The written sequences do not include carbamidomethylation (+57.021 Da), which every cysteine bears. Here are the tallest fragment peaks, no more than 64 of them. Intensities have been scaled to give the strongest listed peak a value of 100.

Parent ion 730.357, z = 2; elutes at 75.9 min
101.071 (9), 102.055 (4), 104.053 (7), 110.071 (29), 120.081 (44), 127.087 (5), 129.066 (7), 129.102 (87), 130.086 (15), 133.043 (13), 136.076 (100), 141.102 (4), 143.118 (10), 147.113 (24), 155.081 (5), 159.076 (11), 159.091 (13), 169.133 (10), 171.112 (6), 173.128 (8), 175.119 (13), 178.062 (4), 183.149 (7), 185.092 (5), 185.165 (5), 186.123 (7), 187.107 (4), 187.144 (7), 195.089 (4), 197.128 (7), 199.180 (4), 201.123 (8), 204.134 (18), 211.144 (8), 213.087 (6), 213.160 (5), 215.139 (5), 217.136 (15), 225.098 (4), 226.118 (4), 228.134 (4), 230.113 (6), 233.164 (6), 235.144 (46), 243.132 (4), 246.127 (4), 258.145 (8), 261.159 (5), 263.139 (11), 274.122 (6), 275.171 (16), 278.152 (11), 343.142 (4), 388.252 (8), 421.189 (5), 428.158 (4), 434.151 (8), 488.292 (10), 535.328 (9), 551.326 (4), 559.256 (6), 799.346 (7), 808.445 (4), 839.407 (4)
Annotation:
- GA-CO internal, 101.071
- immonium F, 120.081
- GA internal, 129.066
- y1-H2O+, 129.102
- y1-NH3+, 130.086
- immonium C(cam), 133.043
- immonium Y, 136.076
- y1+, 147.113
- TG internal, 159.076
- VT-CO internal, 173.128
- y2-H2O+, 186.123
- y2-NH3+, 187.107
- VT internal, 201.123
- y2+, 204.134
- TGA internal, 230.113
- LF-CO internal, 233.164
- a2+, 235.144
- CL-CO internal, 246.127
- y3-NH3+, 258.145
- LF internal, 261.159
- b2+, 263.139
- CL internal, 274.122
- y3+, 275.171
- y4+, 388.252
- CLF internal, 421.189
- CCL internal, 434.151
- y5+, 535.328
- y7+, 808.445
Leading candidate: YVTGACCLFLAGK
ID confidence: 99%
Elemental formula: C65H102N16O18S2
Matched intensity: 66%
From protein: Cyclin-K (CCNK, O75909)
Location: 93-105
Protein's organism: Homo sapiens
Observed mass: 1458.699 Da

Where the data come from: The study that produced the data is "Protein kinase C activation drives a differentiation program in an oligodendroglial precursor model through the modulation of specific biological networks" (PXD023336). The sample was prepared from Homo sapiens. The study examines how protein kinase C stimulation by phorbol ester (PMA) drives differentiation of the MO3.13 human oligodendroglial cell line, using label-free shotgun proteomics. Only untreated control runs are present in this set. Experimental condition: strain: MO3.13 oligodendroglial cell line; material: cells; treatment: untreated control; medium: DMEM high glucose with 10% FBS. Cleaved with trypsin. Instrument = Q Exactive; fragmentation = HCD.